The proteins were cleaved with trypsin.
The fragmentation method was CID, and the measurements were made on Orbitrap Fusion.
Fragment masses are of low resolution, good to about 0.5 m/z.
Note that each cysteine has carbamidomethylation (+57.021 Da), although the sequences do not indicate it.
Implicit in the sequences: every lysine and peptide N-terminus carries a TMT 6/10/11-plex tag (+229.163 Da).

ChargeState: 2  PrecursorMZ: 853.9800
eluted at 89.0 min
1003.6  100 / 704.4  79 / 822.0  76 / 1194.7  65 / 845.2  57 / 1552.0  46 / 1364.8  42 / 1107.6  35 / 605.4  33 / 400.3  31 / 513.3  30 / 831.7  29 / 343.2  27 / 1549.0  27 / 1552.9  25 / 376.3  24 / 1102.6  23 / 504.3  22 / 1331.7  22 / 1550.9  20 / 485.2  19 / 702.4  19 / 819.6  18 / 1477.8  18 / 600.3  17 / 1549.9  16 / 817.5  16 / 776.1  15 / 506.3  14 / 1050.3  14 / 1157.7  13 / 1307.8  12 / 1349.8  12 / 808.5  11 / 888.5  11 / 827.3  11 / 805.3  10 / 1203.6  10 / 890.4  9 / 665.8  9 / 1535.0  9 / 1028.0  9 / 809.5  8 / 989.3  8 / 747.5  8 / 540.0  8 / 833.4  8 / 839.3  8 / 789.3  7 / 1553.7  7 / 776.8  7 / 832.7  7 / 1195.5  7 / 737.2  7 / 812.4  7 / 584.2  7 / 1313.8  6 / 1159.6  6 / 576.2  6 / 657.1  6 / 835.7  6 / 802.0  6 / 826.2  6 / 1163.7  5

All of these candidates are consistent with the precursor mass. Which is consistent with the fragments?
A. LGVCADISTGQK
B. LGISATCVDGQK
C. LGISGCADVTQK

Answer: C, LGISGCADVTQK.

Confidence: 0.99
Marked peaks:
m/z 343.2: b1
m/z 376.3: y1
m/z 400.3: b2
m/z 504.3: y2
m/z 513.3: b3
m/z 600.3: b4
m/z 605.4: y3
m/z 704.4: y4
m/z 817.5: b6
m/z 819.6: y5
m/z 845.2: p-H2O^2
m/z 888.5: b7
m/z 890.4: y6
m/z 1003.6: b8
m/z 1102.6: b9
m/z 1107.6: y8
m/z 1194.7: y9
m/z 1195.5: y9 M+1
m/z 1203.6: b10
m/z 1307.8: y10
m/z 1313.8: b11-H2O
m/z 1331.7: b11
m/z 1364.8: y11